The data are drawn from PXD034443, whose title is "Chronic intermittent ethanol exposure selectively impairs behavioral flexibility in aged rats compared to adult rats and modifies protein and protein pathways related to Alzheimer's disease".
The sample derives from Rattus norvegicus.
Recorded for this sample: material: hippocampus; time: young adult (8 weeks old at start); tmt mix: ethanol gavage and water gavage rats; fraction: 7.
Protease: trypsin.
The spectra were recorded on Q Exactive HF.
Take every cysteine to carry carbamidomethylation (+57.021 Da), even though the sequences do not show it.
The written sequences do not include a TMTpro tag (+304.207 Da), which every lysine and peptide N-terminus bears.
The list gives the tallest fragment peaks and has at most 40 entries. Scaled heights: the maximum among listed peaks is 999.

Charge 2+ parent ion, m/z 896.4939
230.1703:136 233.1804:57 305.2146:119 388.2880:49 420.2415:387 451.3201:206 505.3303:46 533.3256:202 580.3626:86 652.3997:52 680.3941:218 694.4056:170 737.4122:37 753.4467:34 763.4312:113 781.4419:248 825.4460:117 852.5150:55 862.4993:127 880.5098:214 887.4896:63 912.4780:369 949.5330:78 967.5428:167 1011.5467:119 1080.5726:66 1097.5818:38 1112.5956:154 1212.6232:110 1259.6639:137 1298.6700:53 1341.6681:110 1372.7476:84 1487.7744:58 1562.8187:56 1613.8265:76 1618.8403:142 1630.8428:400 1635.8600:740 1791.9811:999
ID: DIFTVSMNEK, high
Chemical formula: C67[13C]14H132N14[15N]4O24S; Precursor mass error: -0.1 ppm; Share of listed intensity explained: 72%; Bonds covered: 9 of 9; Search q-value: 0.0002; Species: Rattus norvegicus; Neutral mass: 1790.973 Da; Residues whose order the peaks leave open: none
Annotated peaks: 305.21 whole tag, 420.24 b1, 451.32 y1, 505.33 a2, 533.33 b2, 580.36 y2, 652.40 a3, 680.39 b3, 694.41 y3, 753.45 a4, 763.43 b4-H2O, 781.44 b4, 825.45 y4, 852.52 a5, 862.50 b5-H2O, 880.51 b5, 887.49 p-H2O^2, 912.48 y5, 949.53 b6-H2O, 967.54 b6, 1011.55 y6, 1080.57 b7-H2O, 1112.60 y7, 1212.62 b8, 1259.66 y8, 1341.67 b9, 1372.75 y9, 1791.98 p